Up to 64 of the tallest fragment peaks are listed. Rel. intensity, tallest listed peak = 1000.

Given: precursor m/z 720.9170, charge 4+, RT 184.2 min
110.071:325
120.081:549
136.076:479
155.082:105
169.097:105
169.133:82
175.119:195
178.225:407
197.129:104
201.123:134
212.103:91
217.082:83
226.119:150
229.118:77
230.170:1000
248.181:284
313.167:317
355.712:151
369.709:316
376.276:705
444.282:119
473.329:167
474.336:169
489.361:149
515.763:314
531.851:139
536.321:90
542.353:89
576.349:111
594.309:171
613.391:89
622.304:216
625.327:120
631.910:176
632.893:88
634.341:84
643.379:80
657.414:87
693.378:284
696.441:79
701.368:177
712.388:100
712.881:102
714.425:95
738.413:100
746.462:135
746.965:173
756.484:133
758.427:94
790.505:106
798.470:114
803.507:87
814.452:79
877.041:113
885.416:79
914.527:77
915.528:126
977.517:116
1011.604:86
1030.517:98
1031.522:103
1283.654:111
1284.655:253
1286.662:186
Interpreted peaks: y1 (376.276), y4^2+ (474.336), y5^2+ (531.851), y7^2+ (631.910), y9^2+ (746.462), b4 (625.327), b4^2+ (313.167), b5 (738.413), b5^2+ (369.709), b7 (1030.517), b7^2+ (515.763), imm(H) (110.071), imm(F) (120.081), imm(Y) (136.076), intact tag (230.170), y9^2+ M+1 (746.965), b7 M+1 (1031.522)
Peptide matches:
1. [TMT6plex]-GHSNIYEVFLTQTVDTLK[TMT6plex]K[TMT6plex] (probable)
Mods: a TMT 6/10/11-plex tag on the N-terminus, a TMT 6/10/11-plex tag on K18 and a TMT 6/10/11-plex tag on K19
Formula: C123[13C]12H217N28[15N]3O37
Error: +0.8 ppm
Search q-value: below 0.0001

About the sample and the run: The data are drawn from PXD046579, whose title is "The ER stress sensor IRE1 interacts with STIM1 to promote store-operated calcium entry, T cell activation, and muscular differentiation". Organism(s): Mus musculus. Phosphoproteomic comparison of IRE1 knockout mouse embryonic fibroblasts with knockout cells re-expressing HA-tagged IRE1, grown in 25 mM glucose medium. Biological replicates of both genotypes were TMT-labelled, pooled and analysed in a single multiplexed run after phosphopeptide enrichment. Cleavage enzyme: trypsin. Tandem mass spectra were obtained on Orbitrap Fusion Lumos by means of HCD fragmentation.